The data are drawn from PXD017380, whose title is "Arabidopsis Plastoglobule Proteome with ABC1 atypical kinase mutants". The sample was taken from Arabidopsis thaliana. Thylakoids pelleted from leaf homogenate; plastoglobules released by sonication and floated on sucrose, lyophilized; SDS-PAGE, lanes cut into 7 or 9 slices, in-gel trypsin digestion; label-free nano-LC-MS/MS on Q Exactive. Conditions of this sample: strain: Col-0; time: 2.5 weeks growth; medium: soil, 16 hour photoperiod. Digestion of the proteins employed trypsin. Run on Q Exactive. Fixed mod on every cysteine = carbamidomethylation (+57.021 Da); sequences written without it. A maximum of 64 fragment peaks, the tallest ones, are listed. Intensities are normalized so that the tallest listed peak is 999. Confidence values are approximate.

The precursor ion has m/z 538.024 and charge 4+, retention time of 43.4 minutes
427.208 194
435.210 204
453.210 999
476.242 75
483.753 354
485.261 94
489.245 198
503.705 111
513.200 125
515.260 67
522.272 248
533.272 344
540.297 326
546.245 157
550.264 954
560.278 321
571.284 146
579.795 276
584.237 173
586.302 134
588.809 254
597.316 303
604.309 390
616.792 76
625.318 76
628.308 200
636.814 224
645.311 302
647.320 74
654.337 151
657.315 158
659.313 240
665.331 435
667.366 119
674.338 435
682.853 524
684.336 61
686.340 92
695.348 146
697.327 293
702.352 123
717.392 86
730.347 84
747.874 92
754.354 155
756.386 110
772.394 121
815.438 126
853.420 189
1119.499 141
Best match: unassigned
Precursor neutral mass: 2148.067 Da